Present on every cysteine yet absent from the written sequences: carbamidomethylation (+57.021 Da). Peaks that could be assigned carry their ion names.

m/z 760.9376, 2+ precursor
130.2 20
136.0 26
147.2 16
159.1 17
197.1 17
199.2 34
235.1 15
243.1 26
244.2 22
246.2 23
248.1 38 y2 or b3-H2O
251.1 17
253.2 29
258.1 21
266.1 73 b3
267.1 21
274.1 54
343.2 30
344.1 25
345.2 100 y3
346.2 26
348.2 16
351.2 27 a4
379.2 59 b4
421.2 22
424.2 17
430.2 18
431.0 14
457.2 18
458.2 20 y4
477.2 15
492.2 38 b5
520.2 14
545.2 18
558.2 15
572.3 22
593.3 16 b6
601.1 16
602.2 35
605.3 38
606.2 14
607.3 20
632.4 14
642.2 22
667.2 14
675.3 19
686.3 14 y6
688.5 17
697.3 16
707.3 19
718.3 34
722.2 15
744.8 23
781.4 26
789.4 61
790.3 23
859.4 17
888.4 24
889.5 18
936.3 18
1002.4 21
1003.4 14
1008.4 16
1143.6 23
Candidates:
1. GAHLITIEIDIPTK (99%)
Intensity explained: 24%
Cleavages seen: 7 of 13
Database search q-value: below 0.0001
Order taken from the database: G1-H3, I7-E8, I9-D10, P12-K14

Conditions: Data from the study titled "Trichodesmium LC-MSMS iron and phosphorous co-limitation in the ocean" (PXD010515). This sample is of Trichodesmium erythraeum IMS101 origin. Sample conditions: strain: IMS101. Proteins were digested with trypsin. Note that the instrument was Orbitrap Fusion. Fragment tolerance: 0.5 m/z.